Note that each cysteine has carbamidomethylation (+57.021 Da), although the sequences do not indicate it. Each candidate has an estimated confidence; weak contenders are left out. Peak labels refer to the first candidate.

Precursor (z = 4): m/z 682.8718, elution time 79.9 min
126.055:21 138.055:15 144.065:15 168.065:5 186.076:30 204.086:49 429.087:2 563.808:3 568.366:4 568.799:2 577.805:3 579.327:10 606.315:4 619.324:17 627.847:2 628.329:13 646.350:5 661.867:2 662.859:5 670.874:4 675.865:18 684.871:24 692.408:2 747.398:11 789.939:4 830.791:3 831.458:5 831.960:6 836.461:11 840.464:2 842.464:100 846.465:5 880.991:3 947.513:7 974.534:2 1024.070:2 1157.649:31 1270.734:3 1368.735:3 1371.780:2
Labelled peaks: -
Best hit: not identified

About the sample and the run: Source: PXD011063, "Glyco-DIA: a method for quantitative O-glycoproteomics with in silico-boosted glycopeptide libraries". Sample: Homo sapiens. Sample conditions: material: cells; extract: tryptic digest, VVA lectin enrichment (Tn glycopeptides). The enzyme used for digestion was trypsin. Fragmentation: HCD; instrument: Orbitrap Fusion.